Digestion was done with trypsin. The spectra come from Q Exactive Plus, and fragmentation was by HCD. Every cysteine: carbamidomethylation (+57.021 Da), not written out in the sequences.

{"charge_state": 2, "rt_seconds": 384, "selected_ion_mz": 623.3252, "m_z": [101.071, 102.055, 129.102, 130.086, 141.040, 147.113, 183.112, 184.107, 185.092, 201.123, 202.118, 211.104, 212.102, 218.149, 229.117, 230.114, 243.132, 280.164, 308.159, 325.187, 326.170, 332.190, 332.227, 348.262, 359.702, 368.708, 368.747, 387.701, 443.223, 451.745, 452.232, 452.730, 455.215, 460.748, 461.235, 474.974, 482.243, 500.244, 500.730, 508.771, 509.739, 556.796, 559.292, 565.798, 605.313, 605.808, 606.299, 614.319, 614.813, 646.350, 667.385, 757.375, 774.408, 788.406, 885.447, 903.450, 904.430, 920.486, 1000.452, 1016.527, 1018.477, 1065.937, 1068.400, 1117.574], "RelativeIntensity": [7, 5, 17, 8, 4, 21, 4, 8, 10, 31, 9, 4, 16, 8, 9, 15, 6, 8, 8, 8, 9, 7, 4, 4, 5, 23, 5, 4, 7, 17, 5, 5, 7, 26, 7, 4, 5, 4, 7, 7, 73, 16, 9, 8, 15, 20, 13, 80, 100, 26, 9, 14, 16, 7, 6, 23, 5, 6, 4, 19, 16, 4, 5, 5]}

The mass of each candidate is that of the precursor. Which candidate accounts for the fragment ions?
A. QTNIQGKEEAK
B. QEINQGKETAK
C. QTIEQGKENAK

Option C.

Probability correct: 99%
Fragment assignments:
a1	101.071
imm E	102.055
y1-H2O	129.102
y1-NH3	130.086
y1	147.113
y2-NH3	201.123
a2	202.118
b2-H2O	212.102
y2	218.149
b2	230.114
int IE	243.132
b3-H2O	325.187
b3-NH3	326.170
y3	332.190
y4-H2O	443.223
y8^2	452.232
y8^2 iso1	452.730
b4-NH3	455.215
y4	461.235
y9^2	508.771
y10^2	559.292
precursor-H2O^2	614.319
precursor-NH3^2	614.813
y6	646.350
y7-NH3	757.375
y7	774.408
y8-H2O	885.447
y8	903.450
y9	1016.527
y10	1117.574